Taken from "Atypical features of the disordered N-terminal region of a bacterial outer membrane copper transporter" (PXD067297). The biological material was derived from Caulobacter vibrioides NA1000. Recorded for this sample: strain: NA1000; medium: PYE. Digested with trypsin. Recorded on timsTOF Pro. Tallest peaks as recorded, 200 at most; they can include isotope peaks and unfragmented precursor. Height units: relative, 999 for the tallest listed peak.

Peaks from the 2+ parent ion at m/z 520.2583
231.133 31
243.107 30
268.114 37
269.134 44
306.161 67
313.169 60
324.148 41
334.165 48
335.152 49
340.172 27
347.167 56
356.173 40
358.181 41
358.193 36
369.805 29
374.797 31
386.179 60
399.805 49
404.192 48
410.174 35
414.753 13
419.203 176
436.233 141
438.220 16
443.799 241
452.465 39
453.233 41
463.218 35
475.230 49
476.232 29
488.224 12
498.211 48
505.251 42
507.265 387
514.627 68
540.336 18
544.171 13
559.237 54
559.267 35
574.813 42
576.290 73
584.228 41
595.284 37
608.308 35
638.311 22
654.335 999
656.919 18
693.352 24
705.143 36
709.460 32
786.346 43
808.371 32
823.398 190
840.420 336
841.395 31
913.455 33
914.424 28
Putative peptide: GAAWFAGFGR
How sure: 99%
Other contenders: none
Mods: none
Calculated mass: 1038.5035 Da
Protein match: NADH-quinone oxidoreductase subunit F (nuoF, A0A0H3C9B9)
Position in protein: 228-237
Species: Caulobacter vibrioides
Peak labels:
y6: 654.335
y5: 507.265
y7: 840.420
y7-17: 823.398
y4-17: 419.203
y4: 436.233
b4: 386.179
b8: 808.371
int AAWF: 476.232